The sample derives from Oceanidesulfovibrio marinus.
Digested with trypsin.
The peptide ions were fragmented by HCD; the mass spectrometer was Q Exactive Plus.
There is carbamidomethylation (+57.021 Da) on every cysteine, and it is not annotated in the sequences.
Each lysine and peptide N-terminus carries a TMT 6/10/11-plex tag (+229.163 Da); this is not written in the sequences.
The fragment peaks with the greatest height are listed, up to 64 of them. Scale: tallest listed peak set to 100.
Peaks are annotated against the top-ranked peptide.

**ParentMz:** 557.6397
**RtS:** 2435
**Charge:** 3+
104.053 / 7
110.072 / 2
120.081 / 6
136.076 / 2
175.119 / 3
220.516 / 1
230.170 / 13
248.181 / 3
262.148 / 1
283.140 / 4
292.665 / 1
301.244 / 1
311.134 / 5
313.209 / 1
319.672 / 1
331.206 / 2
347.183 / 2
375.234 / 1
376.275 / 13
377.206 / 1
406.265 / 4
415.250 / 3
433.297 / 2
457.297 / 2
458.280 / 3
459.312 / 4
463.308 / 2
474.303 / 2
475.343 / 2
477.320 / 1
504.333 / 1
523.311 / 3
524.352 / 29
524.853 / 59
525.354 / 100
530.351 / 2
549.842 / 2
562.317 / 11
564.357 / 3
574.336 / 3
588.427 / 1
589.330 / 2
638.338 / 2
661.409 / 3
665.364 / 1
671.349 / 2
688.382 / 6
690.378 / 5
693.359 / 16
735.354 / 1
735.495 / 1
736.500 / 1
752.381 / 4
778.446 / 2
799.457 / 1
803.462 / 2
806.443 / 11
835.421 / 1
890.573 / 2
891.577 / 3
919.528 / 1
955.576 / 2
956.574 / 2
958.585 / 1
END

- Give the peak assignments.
  y1	376.275
y2	523.311
y3	638.338
y3++	319.672
y4	752.381
b2	415.250
b3	562.317
b4	693.359
b5	806.443
b6	919.528
y2-CH4SO	459.312
y3-CH4SO	574.336
y4-CH4SO	688.382
y4-NH3	735.354
a4	665.364
a5	778.446
Imm-M	104.053
Imm-F	120.081
intact tag	230.170

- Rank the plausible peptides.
  GQFMLINDM[+15.9949]K
Certainty: near certain, 99%

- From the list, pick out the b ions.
  b2, b3, b4, b5 and b6.

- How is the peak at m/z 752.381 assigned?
  That's y4 at m/z 752.381, in other words the last 4 residues (NDMK), charge 1+.